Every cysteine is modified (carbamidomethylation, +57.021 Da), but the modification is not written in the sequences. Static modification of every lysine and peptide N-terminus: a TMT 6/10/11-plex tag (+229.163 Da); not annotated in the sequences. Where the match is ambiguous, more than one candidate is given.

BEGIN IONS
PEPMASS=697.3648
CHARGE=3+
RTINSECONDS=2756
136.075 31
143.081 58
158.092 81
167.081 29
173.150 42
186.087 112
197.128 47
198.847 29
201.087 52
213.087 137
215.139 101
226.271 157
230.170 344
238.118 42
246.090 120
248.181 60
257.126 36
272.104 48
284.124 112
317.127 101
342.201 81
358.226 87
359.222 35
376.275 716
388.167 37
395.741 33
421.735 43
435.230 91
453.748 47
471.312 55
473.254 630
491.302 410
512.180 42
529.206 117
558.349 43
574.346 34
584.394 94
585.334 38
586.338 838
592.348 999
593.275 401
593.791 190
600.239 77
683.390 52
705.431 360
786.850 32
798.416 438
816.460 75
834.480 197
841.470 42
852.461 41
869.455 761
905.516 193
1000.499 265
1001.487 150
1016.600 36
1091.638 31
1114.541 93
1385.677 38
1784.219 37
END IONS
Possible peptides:
- QDLPN(+0.98)AMNAAEITDK (99%)
PTMs: deamidation on N5
Mass error: -2.0 ppm
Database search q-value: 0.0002
Precursor neutral mass: 2089.073 Da
Order not shown by the fragments: none
Ion assignments: 376.275: y1 | 491.302: y2 | 592.348: y3 | 705.431: y4 | 834.480: y5 | 905.516: y6 | 358.226: b1 | 473.254: b2 | 586.338: b3 | 683.390: b4 | 798.416: b5 | 869.455: b6 | 1000.499: b7 | 1114.541: b8 | 574.346: y3-H2O | 816.460: y5-H2O | 558.349: a3 | 143.081: int. AA | 158.092: int. NA-CO | 186.087: int. NA | 197.128: int. IT-H2O | 201.087: int. AE | 213.087: int. PN(+0.98) | 215.139: int. IT | 246.090: int. MN | 257.126: int. NAA | 284.124: int. PN(+0.98)A | 317.127: int. AMN | 388.167: int. AMNA | 529.206: int. PN(+0.98)AMN | 600.239: int. PN(+0.98)AMNA | 230.170: whole tag

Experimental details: Taxonomy: Homo sapiens. Recorded for this sample: strain: SaOS-2; material: osteosarcoma cells; tmt mix: MST4 overexpression and empty vector control, three replicates each. Digestion was done with trypsin. Which instrument and fragmentation? Orbitrap Fusion and HCD.